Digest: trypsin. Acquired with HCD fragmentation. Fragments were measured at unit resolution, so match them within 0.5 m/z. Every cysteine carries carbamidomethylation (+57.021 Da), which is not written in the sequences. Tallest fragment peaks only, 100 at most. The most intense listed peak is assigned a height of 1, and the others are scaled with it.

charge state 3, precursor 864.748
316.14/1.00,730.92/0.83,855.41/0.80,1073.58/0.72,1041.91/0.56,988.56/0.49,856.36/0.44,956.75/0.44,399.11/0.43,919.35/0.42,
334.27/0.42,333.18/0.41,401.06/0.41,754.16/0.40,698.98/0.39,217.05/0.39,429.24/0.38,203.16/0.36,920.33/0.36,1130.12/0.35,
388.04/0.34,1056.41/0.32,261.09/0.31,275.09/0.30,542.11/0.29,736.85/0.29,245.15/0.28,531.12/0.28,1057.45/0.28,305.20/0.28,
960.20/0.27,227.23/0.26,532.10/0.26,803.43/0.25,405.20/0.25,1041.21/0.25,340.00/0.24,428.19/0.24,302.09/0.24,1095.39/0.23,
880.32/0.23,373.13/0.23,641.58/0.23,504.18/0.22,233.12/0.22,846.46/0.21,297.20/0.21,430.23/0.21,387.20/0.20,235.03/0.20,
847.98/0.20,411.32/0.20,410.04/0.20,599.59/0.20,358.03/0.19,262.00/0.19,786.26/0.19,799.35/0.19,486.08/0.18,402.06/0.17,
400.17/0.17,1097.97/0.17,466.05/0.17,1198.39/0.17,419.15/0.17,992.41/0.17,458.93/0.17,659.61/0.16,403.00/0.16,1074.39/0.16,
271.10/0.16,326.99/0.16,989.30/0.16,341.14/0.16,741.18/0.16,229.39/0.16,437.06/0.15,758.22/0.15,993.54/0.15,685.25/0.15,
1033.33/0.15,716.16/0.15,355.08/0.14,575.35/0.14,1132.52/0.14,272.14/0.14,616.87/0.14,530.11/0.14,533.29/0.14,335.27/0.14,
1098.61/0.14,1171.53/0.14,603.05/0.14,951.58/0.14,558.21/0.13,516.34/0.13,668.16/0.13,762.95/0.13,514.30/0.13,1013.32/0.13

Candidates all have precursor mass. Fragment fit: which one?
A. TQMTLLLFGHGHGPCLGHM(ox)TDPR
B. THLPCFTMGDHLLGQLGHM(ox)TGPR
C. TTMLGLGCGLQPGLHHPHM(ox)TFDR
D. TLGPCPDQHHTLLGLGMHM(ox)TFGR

C - TTMLGLGCGLQPGLHHPHM(ox)TFDR. Tally of matched b and y ions: 3 for A, 9 for B, 16 for C and 5 for D.

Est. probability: 99%
Ions assigned: 203.16: b2+ | 316.14: b3-H2O+ | 334.27: b3+ | 429.24: b4-H2O+ | 437.06: y3+ | 504.18: b5+ | 685.25: y5+ | 730.92: y12++ | 919.35: y7+ | 960.20: y16++ | 988.56: y17++ | 1056.41: y8+ | 1073.58: y19++ | 1130.12: y20++ | 1132.52: b11+